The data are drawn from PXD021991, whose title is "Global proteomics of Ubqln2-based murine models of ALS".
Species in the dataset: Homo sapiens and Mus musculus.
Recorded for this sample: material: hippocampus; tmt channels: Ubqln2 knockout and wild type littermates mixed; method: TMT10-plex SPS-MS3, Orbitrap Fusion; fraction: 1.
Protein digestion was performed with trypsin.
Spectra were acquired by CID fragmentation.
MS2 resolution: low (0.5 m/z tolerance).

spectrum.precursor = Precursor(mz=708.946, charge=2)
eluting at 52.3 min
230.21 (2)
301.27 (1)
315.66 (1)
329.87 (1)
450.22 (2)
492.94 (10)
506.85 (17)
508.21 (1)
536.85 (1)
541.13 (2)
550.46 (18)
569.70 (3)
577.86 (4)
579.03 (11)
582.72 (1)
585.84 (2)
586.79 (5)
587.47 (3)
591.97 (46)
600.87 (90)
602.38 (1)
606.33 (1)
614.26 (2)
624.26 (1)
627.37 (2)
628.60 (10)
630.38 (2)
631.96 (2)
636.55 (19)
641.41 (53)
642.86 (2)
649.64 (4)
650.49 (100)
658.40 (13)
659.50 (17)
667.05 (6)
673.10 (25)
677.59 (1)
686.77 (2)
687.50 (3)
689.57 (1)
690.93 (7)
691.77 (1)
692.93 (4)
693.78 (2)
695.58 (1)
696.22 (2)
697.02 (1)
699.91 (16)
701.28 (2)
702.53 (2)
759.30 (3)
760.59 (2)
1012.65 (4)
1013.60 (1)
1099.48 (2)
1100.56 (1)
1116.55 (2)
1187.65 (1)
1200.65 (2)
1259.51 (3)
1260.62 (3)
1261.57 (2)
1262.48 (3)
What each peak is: 759.30 is y8 | 1116.55 is y9 | 658.40 is b2 | 450.22 is b5²⁺ | 1012.65 is b6 | 506.85 is b6²⁺ | 1200.65 is b8 | 600.87 is b8²⁺ | 650.49 is b9²⁺ | 641.41 is b2-NH3 | 591.97 is b8-H2O²⁺ | 699.91 is precursor-H2O²⁺ | 1013.60 is b6 M+1
Proposed peptide: (tmt)-AK(tmt)PSGISTVV [98%]
Mods: a TMT 6/10/11-plex tag on the N-terminus and a TMT 6/10/11-plex tag on K2; Calculated monoisotopic mass: 1415.8754 Da; Share of listed intensity explained: 63%; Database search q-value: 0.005; Protein match: IQ motif and Sec7 domain 1 (Iqsec1, E9PUA3); Species: Mus musculus; Residues whose order the peaks leave open: P3-G5, S7-T8